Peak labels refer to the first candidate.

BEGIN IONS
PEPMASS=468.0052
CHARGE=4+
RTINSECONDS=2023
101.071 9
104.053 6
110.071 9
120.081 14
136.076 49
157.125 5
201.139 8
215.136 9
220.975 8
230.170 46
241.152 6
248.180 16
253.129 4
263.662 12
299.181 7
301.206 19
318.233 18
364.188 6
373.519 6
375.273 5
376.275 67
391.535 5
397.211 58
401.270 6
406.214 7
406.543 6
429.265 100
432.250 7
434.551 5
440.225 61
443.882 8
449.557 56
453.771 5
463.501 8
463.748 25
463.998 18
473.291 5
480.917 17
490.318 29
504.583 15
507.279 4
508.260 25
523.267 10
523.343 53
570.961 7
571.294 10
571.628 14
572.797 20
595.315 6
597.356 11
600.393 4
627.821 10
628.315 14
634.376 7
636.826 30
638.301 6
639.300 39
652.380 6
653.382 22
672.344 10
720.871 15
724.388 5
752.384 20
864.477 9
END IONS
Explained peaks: imm Q at 101.071, imm F at 120.081, cleaved tag at 230.170, b1 at 301.206, y1 at 376.275, a2 at 401.270, b2 at 429.265, precursor-H2O^4+ at 463.501, precursor-NH3^4+ at 463.748, precursor-NH3^4+ 13C at 463.998, y8^2+ at 523.267, y2 at 523.343, y9^2+ at 572.797, b4 at 597.356, y10-H2O^2+ at 627.821, y10-NH3^2+ at 628.315, y10^2+ at 636.826, y11^2+ at 672.344, y12^2+ at 720.871, b7-NH3 at 864.477
Matches: {"[TMT6plex]-AQPAQVGAAGVEFK[TMT6plex], carrying a calcium ion in place of two protons (+37.947 Da) at an undetermined site": "very likely"}
Protein: Electron transfer flavoprotein subunit beta (DQK91_00990, A0A6P1ZL71) | Observed mass: 1867.992 Da

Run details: In terms of species, the sample is from Oceanidesulfovibrio marinus. Experimental condition: run type: fraction series; strain: CS1; material: cells. Protein digestion was performed with trypsin. For these measurements the instrument was Q Exactive Plus and fragmentation was done by HCD.